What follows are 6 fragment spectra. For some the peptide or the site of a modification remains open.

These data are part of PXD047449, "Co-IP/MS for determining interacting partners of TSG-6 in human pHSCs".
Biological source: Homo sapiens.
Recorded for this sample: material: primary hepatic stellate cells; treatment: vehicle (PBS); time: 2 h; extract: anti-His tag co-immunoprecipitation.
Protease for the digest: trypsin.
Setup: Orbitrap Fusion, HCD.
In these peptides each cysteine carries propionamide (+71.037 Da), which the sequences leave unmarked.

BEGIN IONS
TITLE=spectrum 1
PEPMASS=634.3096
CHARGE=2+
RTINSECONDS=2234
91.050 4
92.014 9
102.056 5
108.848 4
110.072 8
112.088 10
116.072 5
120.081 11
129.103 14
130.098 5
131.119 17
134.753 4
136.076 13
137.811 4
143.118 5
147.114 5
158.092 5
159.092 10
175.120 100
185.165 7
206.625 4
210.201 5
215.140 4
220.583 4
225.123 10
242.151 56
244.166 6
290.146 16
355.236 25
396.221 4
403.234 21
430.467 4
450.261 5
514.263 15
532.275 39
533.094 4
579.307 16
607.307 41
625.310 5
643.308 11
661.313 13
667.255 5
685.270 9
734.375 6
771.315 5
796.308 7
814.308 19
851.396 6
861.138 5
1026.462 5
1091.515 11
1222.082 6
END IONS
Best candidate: unknown

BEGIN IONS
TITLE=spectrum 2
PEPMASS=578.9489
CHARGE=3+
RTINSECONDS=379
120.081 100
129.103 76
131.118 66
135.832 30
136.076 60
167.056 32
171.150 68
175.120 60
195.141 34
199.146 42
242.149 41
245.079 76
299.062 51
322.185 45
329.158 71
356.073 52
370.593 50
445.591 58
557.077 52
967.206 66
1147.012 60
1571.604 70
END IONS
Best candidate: no reliable match

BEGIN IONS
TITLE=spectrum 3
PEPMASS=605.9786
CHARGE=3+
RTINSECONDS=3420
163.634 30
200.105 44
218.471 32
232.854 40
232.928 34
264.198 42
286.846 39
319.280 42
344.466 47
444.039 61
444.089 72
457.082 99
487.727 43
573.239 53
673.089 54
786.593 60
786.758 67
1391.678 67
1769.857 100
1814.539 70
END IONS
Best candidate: unassigned

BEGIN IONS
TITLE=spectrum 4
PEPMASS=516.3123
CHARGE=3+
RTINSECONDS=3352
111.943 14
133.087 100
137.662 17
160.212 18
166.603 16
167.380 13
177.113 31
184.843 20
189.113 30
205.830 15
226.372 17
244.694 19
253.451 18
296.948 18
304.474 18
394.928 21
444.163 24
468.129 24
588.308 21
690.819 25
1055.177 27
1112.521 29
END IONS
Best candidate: no reliable match

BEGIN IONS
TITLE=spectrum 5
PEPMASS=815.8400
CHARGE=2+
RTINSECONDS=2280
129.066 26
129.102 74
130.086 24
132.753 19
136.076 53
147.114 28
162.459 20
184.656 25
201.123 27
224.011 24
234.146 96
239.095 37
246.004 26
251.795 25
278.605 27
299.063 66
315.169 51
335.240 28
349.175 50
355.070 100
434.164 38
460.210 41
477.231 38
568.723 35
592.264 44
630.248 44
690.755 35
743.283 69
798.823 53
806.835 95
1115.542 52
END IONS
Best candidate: unidentified

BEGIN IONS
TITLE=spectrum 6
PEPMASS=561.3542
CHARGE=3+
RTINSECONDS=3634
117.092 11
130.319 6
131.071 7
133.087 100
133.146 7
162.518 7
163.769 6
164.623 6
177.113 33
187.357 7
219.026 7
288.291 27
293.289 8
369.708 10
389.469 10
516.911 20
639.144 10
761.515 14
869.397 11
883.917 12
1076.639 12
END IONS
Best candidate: no reliable match